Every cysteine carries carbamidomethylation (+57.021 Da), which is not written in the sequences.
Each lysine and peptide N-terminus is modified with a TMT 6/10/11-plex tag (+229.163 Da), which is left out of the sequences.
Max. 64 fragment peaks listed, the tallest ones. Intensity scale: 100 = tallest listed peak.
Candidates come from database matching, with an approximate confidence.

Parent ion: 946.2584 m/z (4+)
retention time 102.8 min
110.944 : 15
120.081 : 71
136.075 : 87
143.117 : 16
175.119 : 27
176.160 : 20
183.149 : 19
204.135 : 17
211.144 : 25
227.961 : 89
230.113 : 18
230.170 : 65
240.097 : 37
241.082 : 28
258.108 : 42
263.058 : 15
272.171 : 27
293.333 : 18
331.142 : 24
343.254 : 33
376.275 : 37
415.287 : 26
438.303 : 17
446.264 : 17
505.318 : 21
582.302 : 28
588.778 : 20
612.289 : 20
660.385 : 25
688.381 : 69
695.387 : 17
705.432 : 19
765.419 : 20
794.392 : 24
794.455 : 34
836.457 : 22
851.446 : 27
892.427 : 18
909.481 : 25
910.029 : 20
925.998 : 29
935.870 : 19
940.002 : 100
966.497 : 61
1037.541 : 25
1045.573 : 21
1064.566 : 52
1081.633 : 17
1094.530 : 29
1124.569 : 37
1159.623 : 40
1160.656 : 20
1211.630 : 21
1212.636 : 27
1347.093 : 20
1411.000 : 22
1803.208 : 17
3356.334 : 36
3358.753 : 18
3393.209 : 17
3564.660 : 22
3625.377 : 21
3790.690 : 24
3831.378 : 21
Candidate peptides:
#1 ISSGNYDQEQLGKPIIDEVLSAGDVLYFPR, very likely
Monoisotopic mass: 3780.9980 Da
Matched intensity: 41%
Bond coverage: 14 of 29
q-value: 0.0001
Protein: Bifunctional lysine-specific demethylase and histidyl-hydroxylase NO66 (NO66, Q7K4H4)
Location: 383-412
Protein's organism: Drosophila melanogaster
Measured neutral mass: 3781.004 Da
Fragment assignments: 940.002 b13++; 136.075 imm(Y); 120.081 imm(F); 688.381 b5; 230.170 tag ion; 966.497 y8; 1124.569 y10; 794.455 y6; 343.254 b1; 1094.530 b8; 582.302 y4; 851.446 b6; 175.119 y1; 272.171 y2; 1037.541 y9; 660.385 a5; 909.481 y7; 695.387 y5

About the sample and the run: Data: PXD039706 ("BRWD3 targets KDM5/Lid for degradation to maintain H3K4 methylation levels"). In terms of species, the sample is from Drosophila melanogaster. Recorded for this sample: material: embryos; time: 18-24 h after egg laying; extract: anti-HA immunoprecipitation; mixed conditions: BRWD3-HA IP and Oregon-R control IP, 3 replicates each. The proteins underwent trypsin digestion. Acquisition: HCD on Orbitrap Fusion.